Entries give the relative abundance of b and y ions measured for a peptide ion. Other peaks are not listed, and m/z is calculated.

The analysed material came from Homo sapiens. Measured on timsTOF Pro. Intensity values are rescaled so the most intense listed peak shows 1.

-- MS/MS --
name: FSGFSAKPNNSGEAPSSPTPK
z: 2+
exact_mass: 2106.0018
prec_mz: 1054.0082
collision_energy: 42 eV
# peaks
[244.166,1.00] y2
[439.198,0.71] b4
[442.266,0.55] y4
[529.298,0.27] y5
[597.267,0.56] b6
[713.383,0.51] y7
[725.362,0.49] b7
[784.420,0.10] y8
[822.414,0.25] b8
[936.457,0.57] b9
[1050.500,0.25] b10
[1137.532,0.21] b11
[1382.655,0.12] y14

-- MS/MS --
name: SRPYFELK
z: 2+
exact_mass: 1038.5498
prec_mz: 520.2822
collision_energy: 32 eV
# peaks
[244.140,0.69] b2
[260.197,0.87] y2
[389.239,0.53] y3
[504.257,0.75] b4
[536.308,0.35] y4
[651.325,0.51] b5
[780.367,1.00] b6
[893.452,0.22] b7

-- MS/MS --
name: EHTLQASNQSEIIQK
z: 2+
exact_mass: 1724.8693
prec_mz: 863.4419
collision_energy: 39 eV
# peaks
[267.109,0.73] b2
[275.171,0.44] y2
[368.156,0.30] b3
[388.255,0.40] y3
[481.241,0.28] b4
[501.340,1.00] y4
[609.299,0.70] b5
[630.382,0.16] y5
[680.336,0.67] b6
[717.414,0.34] y6
[767.368,0.15] b7
[845.473,0.21] y7
[881.411,0.06] b8
[959.516,0.16] y8
[1009.470,0.15] b9
[1046.548,0.27] y9
[1096.502,0.15] b10
[1117.585,0.08] y10
[1245.643,0.16] y11
[1358.727,0.08] y12
[1459.775,0.23] y13

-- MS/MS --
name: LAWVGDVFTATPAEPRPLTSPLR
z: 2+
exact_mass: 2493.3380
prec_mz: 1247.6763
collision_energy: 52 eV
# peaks
[371.208,0.55] b3
[385.256,0.79] y3
[472.288,1.00] y4
[642.325,0.24] b6
[741.393,0.68] b7
[783.472,0.97] y7
[989.509,0.71] b9
[1036.626,0.79] y9

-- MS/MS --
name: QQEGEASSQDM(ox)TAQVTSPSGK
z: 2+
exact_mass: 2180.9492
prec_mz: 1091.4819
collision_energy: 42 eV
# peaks
[257.124,0.54] b2
[388.219,0.78] y4
[443.188,0.55] b4
[475.251,1.00] y5
[572.231,0.59] b5
[576.299,0.84] y6
[643.268,0.71] b6
[675.367,0.27] y7
[730.300,0.60] b7
[803.426,0.53] y8
[817.332,0.58] b8
[874.463,0.26] y9
[975.511,0.54] y10
[1122.546,0.45] y11
[1207.453,0.26] b11
[1237.573,0.25] y12
[1539.696,0.26] y15

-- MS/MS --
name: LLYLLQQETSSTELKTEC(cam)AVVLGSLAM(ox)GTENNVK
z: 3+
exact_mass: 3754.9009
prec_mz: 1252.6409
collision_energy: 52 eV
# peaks
[227.175,1.00] b2
[246.181,0.23] y2
[390.239,0.74] b3
[503.323,0.99] b4
[603.310,0.61] y5
[616.407,0.52] b5
[675.340,0.28] y13 2+
[704.357,0.26] y6
[761.379,0.31] y7
[872.524,0.54] b7
[979.451,0.69] y9
[1001.567,0.26] b8
[1069.538,0.91] b18 2+
[1092.535,0.25] y10
[1105.057,0.47] b19 2+
[1154.591,0.83] b20 2+
[1179.567,0.25] y11
[1189.646,0.52] b10
[1204.125,0.61] b21 2+
[1236.589,0.48] y12
[1240.622,0.53] y23 2+
[1276.678,0.24] b11
[1349.673,0.11] y13
[1378.178,0.77] y26 2+
[1448.741,0.13] y14
[1570.758,0.32] y29 2+
[1641.828,0.67] b30 2+

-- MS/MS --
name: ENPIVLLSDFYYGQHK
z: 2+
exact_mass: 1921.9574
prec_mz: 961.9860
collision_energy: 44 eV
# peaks
[244.093,0.35] b2
[284.172,0.23] y2
[341.146,1.00] b3
[454.230,0.55] b4
[469.252,0.73] y4
[553.298,0.81] b5
[632.315,0.07] y5
[666.382,0.78] b6
[779.466,0.08] b7
[795.378,0.62] y6
[866.498,0.43] b8
[942.447,0.24] y7
[981.525,0.25] b9
[1057.474,0.43] y8
[1144.506,0.16] y9
[1257.590,0.33] y10
[1370.674,0.17] y11

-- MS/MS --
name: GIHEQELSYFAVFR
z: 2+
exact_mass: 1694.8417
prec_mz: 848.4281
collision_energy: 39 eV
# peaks
[308.172,0.66] b3
[322.187,1.00] y2
[421.256,0.69] y3
[437.214,0.76] b4
[492.293,0.64] y4
[565.273,0.48] b5
[639.361,0.99] y5
[694.315,0.49] b6
[807.400,0.99] b7
[889.457,0.74] y7
[1002.541,0.37] y8
[1131.583,0.83] y9
[1204.563,0.47] b10
[1259.642,0.73] y10
[1388.684,0.12] y11
[1525.743,0.56] y12

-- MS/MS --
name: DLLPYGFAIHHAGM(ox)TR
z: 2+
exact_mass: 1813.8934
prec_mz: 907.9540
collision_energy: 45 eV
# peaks
[229.118,0.27] b2
[342.202,0.38] b3
[439.255,0.34] b4
[480.223,0.63] y4
[551.261,1.00] y5
[602.318,0.56] b5
[659.340,0.61] b6
[688.320,0.13] y6
[806.408,0.47] b7
[825.378,0.34] y7
[877.445,0.46] b8
[938.463,0.14] y8
[990.529,0.26] b9
[1009.500,0.66] y9
[1127.588,0.39] b10
[1264.647,0.54] b11
[1376.653,0.11] y12
[1473.706,0.51] y13